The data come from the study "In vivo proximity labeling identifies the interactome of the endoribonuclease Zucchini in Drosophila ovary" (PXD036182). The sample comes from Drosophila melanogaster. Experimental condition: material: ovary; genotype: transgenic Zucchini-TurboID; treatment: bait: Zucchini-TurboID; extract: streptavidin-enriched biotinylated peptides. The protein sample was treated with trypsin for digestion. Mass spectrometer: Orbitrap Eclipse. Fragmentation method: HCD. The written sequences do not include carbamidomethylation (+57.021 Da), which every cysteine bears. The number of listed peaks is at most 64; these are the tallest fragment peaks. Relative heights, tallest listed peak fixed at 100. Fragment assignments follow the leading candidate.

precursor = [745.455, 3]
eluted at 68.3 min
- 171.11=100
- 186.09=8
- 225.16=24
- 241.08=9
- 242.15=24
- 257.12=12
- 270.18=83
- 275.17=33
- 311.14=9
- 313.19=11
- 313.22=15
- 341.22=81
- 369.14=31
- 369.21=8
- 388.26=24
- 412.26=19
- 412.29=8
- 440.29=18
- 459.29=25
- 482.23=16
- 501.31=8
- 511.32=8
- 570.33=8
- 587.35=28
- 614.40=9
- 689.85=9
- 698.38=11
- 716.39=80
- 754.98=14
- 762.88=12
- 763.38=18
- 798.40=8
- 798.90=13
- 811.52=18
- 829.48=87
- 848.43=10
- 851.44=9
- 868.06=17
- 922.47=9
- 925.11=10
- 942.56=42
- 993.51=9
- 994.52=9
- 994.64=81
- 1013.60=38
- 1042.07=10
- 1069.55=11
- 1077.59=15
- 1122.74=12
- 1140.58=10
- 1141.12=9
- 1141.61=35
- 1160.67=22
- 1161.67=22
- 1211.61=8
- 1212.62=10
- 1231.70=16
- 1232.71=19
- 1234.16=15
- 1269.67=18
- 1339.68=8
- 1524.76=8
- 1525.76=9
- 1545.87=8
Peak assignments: 241.08 -> b2-H2O; 369.14 -> b3-H2O; 482.23 -> b4-H2O; 501.31 -> y4; 614.40 -> y5; 754.98 -> y14 2+; 811.52 -> y15 2+; 868.06 -> y16 2+; 994.64 -> y9; 1122.74 -> y10
Hits:
1) EEQLLLSVSLKPAVILVVQR: 90%
Molecular formula: C102H180N26O29; Monoisotopic mass: 2233.3410 Da; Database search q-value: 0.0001; From protein: RE57120p (Dmel\CG10465, Q7JZ62); Species: Drosophila melanogaster; Neutral mass: 2233.343 Da; Residues the ladder does not order: E1-L4, S7-L10, P12-I15, V17-R20
Further peaks fit a co-eluting peptide: AVVAVAGQGAAASNHKEALAFAILEQALGAK/4 at m/z 744.91, with 171.11 -> b2; 270.18 -> b3; 275.17 -> y3; 341.22 -> b4; 388.26 -> y4; 440.29 -> b5; 459.29 -> y5; 511.32 -> b6; 587.35 -> y6; 716.39 -> y7; 829.48 -> y8; 942.56 -> y9; 1013.60 -> y10; 1160.67 -> y11; 1231.70 -> y12